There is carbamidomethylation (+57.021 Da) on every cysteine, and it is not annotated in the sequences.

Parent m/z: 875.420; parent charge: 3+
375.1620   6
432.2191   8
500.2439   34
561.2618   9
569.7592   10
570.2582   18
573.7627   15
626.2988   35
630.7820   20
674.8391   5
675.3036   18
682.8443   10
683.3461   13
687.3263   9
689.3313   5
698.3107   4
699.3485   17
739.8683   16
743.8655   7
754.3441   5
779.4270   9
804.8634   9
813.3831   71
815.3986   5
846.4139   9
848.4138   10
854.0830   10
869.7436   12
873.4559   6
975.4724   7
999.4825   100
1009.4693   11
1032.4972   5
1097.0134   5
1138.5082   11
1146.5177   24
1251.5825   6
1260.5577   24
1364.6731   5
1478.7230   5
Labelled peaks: 432.2191 y3, 561.2618 y4, 675.3036 y5, 999.4825 y8, 500.2439 y8^2, 1146.5177 y9, 573.7627 y9^2, 1260.5577 y10, 630.7820 y10^2, 687.3263 y11^2, 743.8655 y12^2, 846.4139 b7, 1009.4693 b8, 1138.5082 b9, 569.7592 b9^2, 626.2988 b10^2, 1364.6731 b11, 682.8443 b11^2, 1478.7230 b12, 739.8683 b12^2, 813.3831 b13^2, 975.4724 b16^2, 1032.4972 b17^2, 1097.0134 b18^2, 804.8634 b13-NH3^2, 854.0830 parent-CH4SO^3, 869.7436 parent-NH3^3, 683.3461 b11^2+i
Proposed peptide: KEQQNAFYEILNM(+15.99)PNLNEEQR [confident, 99%]
Formula: C112H174N32O39S
Intensity explained: 84%
Protein's organism: Staphylococcus aureus
Specificity: one end was not made by the enzyme

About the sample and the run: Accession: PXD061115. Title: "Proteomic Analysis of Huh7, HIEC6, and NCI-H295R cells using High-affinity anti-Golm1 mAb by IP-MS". The sample comes from Homo sapiens. Experimental condition: strain: NCI-H295R; treatment: anti-Golm1 (GP73) antibody pull-down; extract: immunoprecipitation. The protease here was trypsin. The data come from Bruker Daltonics timsTOF series.